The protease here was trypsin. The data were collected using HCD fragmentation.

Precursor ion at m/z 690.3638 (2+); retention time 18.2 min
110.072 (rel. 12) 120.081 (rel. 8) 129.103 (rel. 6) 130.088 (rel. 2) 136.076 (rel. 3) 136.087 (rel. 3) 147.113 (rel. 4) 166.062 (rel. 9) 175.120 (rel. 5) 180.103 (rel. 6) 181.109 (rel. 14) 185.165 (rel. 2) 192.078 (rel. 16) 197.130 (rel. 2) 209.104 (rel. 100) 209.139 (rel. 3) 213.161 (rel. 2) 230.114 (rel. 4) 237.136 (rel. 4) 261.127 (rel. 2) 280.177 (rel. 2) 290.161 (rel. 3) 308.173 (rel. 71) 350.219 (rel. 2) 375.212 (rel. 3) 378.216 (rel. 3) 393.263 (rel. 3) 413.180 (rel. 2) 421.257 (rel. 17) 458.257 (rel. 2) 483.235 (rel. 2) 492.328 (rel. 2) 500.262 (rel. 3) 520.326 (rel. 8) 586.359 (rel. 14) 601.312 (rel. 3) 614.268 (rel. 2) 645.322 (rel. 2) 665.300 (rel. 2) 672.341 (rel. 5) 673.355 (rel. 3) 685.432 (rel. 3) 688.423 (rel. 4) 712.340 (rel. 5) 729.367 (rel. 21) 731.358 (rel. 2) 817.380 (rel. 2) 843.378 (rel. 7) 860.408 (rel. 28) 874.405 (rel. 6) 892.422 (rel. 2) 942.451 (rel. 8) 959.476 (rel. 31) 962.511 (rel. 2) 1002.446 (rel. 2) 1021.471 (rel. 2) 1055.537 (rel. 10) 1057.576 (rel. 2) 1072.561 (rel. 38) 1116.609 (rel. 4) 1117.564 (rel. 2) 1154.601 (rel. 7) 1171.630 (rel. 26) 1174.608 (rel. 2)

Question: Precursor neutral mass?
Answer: Neutral mass: 1378.713 Da; formula: (m/z − 1.00728) × 2.

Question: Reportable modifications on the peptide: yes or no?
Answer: None to report.

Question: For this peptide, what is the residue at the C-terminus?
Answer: Asparagine (N).

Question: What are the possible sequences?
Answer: AHVIVMGATNRPN, probability 99%

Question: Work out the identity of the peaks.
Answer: 230.114 is y2, 500.262 is y4, 601.312 is y5, 672.341 is y6, 729.367 is y7, 860.408 is y8, 959.476 is y9, 1072.561 is y10, 1171.630 is y11, 209.104 is b2, 308.173 is b3, 421.257 is b4, 520.326 is b5, 483.235 is y4-NH3, 712.340 is y7-NH3, 843.378 is y8-NH3, 942.451 is y9-NH3, 1055.537 is y10-NH3, 1154.601 is y11-NH3, 290.161 is b3-H2O, 181.109 is a2, 280.177 is a3, 393.263 is a4, 492.328 is a5, 185.165 is internal-VI-CO, 209.139 is internal-HV-CO, 213.161 is internal-VI, 237.136 is internal-HV, 350.219 is internal-HVI, 110.072 is immonium H

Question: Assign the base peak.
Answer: That's b2 at m/z 209.104, in other words the first 2 residues (AH), charge 1+.